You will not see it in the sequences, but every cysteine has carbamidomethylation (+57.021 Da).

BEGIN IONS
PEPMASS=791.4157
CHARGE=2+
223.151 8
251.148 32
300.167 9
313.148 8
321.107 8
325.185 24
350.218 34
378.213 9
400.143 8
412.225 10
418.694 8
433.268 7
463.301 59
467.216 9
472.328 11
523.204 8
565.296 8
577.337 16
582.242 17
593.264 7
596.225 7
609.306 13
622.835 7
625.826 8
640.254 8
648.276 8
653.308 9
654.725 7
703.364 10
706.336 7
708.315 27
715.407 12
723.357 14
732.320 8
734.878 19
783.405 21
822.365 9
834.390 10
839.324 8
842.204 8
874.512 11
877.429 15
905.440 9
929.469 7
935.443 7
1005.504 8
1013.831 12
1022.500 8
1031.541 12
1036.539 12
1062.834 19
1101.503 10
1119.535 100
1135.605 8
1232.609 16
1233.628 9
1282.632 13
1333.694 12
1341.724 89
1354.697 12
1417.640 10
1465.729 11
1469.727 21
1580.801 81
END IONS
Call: IHVLPSLNPDGYEK - very strong, 99%
Modifications: none; Formula: C72H112N18O22; Intensity explained: 35%; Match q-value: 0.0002; From protein: Inactive carboxypeptidase-like protein X2 (CPXM2, Q8N436); Position in protein: 416-429
What each peak is: 1119.535: y10 | 463.301: b4 | 350.218: b3 | 251.148: b2 | 708.315: y6 | 325.185: int LNP | 734.878: y13++ | 1232.609: y11 | 874.512: b8 | 1101.503: y10-H2O | 822.365: y7 | 223.151: a2 | 593.264: y5-H2O | 935.443: y8

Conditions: The sample originates from Homo sapiens. The study examines how metabolic syndrome relates to restenosis after stenting in peripheral arterial disease, profiling the proteome and lysine 2-hydroxyisobutyrylation (Khib) in human femoral artery tissue. Whole-proteome and Khib-modified peptide analyses were performed on restenotic vessels from patients with and without metabolic syndrome. Digestion enzyme: trypsin. The spectra were recorded on timsTOF Pro. Where isotope peaks gave a fragment's charge, it was converted to its singly charged m/z.